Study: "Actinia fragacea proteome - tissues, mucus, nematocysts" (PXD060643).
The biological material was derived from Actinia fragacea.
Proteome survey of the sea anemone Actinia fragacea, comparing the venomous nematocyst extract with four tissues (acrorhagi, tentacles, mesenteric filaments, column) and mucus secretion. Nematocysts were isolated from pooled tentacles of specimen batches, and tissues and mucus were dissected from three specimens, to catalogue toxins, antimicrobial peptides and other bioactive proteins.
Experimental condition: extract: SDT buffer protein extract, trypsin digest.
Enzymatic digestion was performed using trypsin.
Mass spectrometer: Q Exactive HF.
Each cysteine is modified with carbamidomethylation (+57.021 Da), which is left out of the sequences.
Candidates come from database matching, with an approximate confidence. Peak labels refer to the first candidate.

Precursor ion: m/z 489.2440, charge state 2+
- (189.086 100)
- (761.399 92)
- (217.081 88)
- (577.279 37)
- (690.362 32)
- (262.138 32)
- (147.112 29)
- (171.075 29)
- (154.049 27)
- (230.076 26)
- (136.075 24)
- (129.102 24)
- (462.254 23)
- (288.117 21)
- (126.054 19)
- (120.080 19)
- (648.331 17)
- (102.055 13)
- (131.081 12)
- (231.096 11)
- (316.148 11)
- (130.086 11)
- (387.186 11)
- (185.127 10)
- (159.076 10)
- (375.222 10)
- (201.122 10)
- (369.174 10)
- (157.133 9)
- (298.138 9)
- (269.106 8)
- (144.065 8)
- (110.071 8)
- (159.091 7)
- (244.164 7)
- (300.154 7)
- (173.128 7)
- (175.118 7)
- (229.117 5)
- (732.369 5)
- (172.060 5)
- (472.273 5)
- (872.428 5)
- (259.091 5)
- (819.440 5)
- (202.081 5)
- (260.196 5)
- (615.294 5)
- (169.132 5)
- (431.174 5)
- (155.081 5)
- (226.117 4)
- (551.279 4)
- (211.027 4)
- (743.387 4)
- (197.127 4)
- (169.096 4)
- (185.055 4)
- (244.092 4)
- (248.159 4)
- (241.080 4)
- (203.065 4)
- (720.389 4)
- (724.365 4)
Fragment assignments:
147.112: y1
262.138: y2
375.222: y3
462.254: y4
577.279: y5
690.362: y6
761.399: y7
217.081: b2
288.117: b3
129.102: y1-H2O
130.086: y1-NH3
743.387: y7-H2O
872.428: y8-H2O
189.086: a2
157.133: AL-CO internal
173.128: SL-CO internal
185.055: DS-H2O internal
185.127: AL internal
201.122: SL internal
203.065: DS internal
229.117: LD internal
298.138: LDS-H2O internal
300.154: ALD internal
316.148: LDS internal
387.186: ALDS internal
431.174: DSLD internal
102.055: immonium E
Candidates:
- SEALDSLDK (prob. 0.99)
Precursor error: +2.2 ppm
Share of listed intensity explained: 64%
Backbone bonds with an ion: 7 of 8
Termini: one end was not made by the enzyme